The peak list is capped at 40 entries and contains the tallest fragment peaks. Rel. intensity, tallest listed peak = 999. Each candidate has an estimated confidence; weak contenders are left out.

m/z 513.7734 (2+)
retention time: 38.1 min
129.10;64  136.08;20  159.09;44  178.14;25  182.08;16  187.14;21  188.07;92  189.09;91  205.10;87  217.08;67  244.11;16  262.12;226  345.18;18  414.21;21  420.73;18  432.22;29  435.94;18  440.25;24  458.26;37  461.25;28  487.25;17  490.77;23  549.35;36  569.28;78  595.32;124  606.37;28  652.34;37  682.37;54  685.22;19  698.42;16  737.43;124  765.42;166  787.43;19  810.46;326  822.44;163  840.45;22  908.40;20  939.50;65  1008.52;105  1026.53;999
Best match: SEKIHGLGW (confidence 99%)
Modifications: none
Molecular formula: C47H71N13O13
Calculated monoisotopic mass: 1025.5294 Da
Share of listed intensity explained: 83%
Backbone bonds with an ion: 8 of 8
Source protein: dTDP-D-glucose 4,6-dehydratase (TGDS, O95455)
Protein positions: 306-314
Organism: Homo sapiens
Assignments:
parent 1026.53
y7 810.46
y2 262.12
b7 765.42
b8 822.44
b5 595.32
a7 737.43
a2 189.09
y1 205.10
y5 569.28
b2 217.08
y8 939.50
y6 682.37
immonium W 159.09
b4 458.26
b6 652.34
y4 432.22
y8-H2O++ 461.25
b4-H2O 440.25
y4-H2O 414.21
b3 345.18
y2-H2O 244.11

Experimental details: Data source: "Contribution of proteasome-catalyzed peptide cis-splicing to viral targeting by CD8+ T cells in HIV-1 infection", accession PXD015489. In terms of species, the sample is from Homo sapiens. The study asks whether proteasome-catalyzed peptide cis-splicing generates HLA class I-bound HIV-1 epitopes on infected cells. HLA-I peptides were immunoprecipitated from HIV-1-infected and uninfected human cell lines (C8166 T cells and CD4.221 single HLA allele transfectants) and sequenced de novo by LC-MS/MS to find spliced viral peptides. Sample details: strain: C8166; material: T cell line cells; treatment: HIV-1 IIIB infection; extract: HLA class I-bound peptides (W6/32 immunoprecipitation). Take into account that no protease digestion was applied to these peptides. Instrument of acquisition: Orbitrap Fusion Lumos.